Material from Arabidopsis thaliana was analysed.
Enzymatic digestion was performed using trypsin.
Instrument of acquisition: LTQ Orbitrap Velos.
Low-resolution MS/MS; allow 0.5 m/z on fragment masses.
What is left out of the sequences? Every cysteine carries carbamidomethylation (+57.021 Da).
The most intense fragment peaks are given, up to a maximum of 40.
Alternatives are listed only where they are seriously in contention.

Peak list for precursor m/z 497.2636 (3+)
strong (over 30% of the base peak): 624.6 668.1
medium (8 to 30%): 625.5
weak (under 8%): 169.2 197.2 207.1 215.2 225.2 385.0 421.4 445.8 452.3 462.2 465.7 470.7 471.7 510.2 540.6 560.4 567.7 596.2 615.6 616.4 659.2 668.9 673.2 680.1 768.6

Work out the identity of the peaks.
768.6 -> y8 | 596.2 -> y12^2 | 624.6 -> y13^2 | 668.1 -> y14^2 | 445.8 -> y14^3 | 465.7 -> b9^2 | 225.2 -> b2-H2O

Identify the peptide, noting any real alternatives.
[Acetyl]-LSGGDHIHAGTVVGK
Estimated probability: 85%
Competing matches: something unlisted 15%

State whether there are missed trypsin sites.
There are none.